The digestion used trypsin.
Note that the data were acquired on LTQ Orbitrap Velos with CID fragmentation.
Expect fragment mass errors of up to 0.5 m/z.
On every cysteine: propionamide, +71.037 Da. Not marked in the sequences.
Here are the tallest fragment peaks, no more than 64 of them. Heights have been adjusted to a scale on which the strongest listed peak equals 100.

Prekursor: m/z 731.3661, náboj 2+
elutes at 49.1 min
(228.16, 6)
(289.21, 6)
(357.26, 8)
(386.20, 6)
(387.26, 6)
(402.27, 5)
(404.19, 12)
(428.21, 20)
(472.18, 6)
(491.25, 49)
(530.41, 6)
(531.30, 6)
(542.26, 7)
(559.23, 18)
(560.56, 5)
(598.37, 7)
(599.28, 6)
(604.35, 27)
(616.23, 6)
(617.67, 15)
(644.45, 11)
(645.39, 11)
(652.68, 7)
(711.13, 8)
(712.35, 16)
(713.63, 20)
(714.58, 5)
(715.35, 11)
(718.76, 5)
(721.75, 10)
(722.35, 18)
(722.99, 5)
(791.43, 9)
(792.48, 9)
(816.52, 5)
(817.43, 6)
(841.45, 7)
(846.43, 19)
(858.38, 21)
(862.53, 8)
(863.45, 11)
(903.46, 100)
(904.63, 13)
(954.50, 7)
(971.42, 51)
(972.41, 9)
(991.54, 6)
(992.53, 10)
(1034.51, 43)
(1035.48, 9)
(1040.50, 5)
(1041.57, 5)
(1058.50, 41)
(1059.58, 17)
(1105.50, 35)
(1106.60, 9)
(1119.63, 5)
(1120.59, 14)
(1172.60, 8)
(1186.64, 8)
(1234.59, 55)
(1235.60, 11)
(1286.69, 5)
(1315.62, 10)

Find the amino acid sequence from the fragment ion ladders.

The neutral mass calculated from the precursor m/z 731.3661 and charge 2+ is 1460.718 Da.

y ladder, starting at 19.018 for water plus a proton, read from the C-terminus:
y? 404.19: +385.17 = an unread stretch
y? 491.25: +87.06 = S
y? 604.35: +113.10 = L/I
y? 846.43: +242.08 = possibly E + L/I, or K/Q + N (order not shown)
y? 903.46: +57.03 = G
y? 1034.51: +131.05 = M
y? 1105.50: +70.99 = A
y? 1234.59: +129.09 = E
From the final y ion to the full peptide (MH+): 227.13 = possibly A + R, or K/Q + V, or L/I + N (order not shown)

b ladder, read from the N-terminal end, beginning with a proton (1.007):
b2 228.16: +227.15 = possibly A + R, or K/Q + V, or L/I + N (order not shown)
b3 357.26: +129.10 = E
b4 428.21: +70.95 = A
b5 559.23: +131.02 = M
b6 616.23: +57.00 = G
b8 858.38: +242.15 = possibly E + L/I, or K/Q + N (order not shown)
b9 971.42: +113.04 = L/I
b10 1058.50: +87.08 = S
b11 1186.64: +128.14 = K/Q
b12 1315.62: +128.98 = E
Gap between the last b ion and the whole peptide (MH+, less water): 128.09 = K/Q

Reading, N- to C-terminus: {227.15}EAMG{242.15}LS(K/Q)E(K/Q) (unresolved stretches are given as masses). I and L are not distinguished.

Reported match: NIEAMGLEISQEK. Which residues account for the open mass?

227.15: NI, 227.127 by calculation
242.15: LE, 242.127 by calculation
Its calculated mass is 1460.718 Da, and the precursor gives 1460.718.

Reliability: 0.99
Annotated peaks: 228.16: b2; 357.26: b3; 386.20: y3-H2O; 404.19: y3; 428.21: b4; 491.25: y4; 542.26: b5-NH3; 559.23: b5; 598.37: b6-H2O; 604.35: y5; 616.23: b6; 712.35: b7-NH3; 715.35: y6-H2O; 722.35: precursor-H2O^2; 841.45: b8-NH3; 846.43: y7; 858.38: b8; 903.46: y8; 904.63: y8 13C; 954.50: b9-NH3; 971.42: b9; 972.41: b9 13C; 1034.51: y9; 1035.48: y9 13C; 1040.50: b10-H2O; 1041.57: b10-NH3; 1058.50: b10; 1059.58: b10 13C; 1105.50: y10; 1106.60: y10 13C; 1186.64: b11; 1234.59: y11; 1235.60: y11 13C; 1315.62: b12